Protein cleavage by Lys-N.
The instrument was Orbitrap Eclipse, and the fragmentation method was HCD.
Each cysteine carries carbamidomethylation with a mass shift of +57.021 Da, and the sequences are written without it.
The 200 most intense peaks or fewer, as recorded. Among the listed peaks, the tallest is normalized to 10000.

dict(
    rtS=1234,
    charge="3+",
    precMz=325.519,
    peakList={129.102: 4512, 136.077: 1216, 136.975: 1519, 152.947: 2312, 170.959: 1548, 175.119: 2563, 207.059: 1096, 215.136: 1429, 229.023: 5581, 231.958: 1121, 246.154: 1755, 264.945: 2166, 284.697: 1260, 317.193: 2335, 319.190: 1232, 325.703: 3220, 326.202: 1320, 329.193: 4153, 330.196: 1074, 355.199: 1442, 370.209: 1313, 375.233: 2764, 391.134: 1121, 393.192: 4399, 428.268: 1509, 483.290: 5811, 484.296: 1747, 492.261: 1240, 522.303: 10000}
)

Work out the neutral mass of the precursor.
973.535 Da; that is (m/z − 1.00728) times 3.

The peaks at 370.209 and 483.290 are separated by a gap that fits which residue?
With a residue mass of 113.084, leucine or isoleucine (L/I) matches the gap of 113.081.

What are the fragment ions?
m/z 175.119: y1+ +R
m/z 246.154: y2+ +A
m/z 393.192: y3+ +M[Oxidation]
m/z 492.261: y4+ +V
m/z 370.209: b4+
m/z 483.290: b5+ +L
m/z 329.193: y3-CH4SO+
m/z 355.199: internal PSGL
m/z 330.196: y3-CH4SO+ 13C
m/z 484.296: b5+ 13C

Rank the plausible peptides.
  KPSGLVM[Oxidation]AR 99%

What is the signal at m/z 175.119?
The peak at m/z 175.119 belongs to y1+, i.e. the last residue (R), charge 1+.

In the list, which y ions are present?
y1, y2, y3 and y4.

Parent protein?
Dual specificity mitogen-activated protein kinase kinase 1 (MAP2K1, Q02750), residues 88 to 96.

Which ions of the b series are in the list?
b4 and b5.